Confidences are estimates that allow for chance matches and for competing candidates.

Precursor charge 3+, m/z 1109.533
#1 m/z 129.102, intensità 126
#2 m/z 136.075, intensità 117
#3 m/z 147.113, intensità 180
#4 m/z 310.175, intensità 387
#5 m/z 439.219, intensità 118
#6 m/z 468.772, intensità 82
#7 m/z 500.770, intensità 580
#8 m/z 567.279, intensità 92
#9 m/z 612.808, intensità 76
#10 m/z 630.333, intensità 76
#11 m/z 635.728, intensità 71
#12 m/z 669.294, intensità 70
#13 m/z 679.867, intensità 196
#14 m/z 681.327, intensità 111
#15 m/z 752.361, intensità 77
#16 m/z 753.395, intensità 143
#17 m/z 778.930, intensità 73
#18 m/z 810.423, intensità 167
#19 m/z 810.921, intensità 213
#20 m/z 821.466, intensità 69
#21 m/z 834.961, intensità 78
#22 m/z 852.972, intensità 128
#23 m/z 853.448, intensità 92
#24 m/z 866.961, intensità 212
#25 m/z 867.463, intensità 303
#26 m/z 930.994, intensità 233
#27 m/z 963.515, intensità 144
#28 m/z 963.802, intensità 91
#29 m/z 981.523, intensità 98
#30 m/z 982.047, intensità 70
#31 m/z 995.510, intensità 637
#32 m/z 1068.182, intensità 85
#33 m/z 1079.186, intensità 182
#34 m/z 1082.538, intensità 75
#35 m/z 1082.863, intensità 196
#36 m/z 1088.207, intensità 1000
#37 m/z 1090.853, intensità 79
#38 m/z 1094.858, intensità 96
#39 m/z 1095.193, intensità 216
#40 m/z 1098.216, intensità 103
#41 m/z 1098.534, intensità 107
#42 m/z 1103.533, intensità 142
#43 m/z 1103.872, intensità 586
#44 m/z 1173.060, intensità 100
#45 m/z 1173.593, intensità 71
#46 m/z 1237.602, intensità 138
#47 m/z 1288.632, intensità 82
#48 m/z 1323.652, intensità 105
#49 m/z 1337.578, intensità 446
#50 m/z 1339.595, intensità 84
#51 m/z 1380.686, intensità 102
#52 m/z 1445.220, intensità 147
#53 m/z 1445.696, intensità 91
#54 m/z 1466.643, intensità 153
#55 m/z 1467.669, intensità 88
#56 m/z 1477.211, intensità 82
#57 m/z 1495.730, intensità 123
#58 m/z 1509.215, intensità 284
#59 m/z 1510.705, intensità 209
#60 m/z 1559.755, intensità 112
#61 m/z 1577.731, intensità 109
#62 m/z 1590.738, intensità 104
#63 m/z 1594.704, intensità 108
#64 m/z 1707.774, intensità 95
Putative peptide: M(ox)ARRLLGADSATVFNIQEPEEETANQEYK [high]
PTMs: oxidation on M1 | Matched intensity: 68% | Bond coverage: 16 of 28 | From protein: Palladin (PALLD, Q8WX93) | Residues: 932-960 | Residues whose order the peaks leave open: M1-D9, S10-T12, P19-E21
Annotation: 129.102: y1-H2O+, 136.075: Imm-Y, 147.113: y1+, 310.175: y2+, 439.219: y3+, 500.770: b9++, 567.279: y4+, 630.333: b12++, 669.294: y11++, 679.867: b13++, 681.327: y5+, 752.361: y6+, 753.395: b14++, 810.423: b15++, 810.921: b15++ iso1, 866.961: b16++, 867.463: b16++ iso1, 930.994: b17++, 995.510: b18++, 1088.207: precursor-CH4SO+++, 1103.533: precursor-H2O+++, 1103.872: precursor-NH3+++, 1173.060: b21++, 1237.602: b22++, 1323.652: b24++, 1337.578: y11+, 1380.686: b25++, 1466.643: y12+, 1509.215: b27++, 1590.738: b28++, 1594.704: y13+, 1707.774: y14+

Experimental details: Material from Homo sapiens was analysed. The digest was prepared with trypsin. Fragmented using HCD.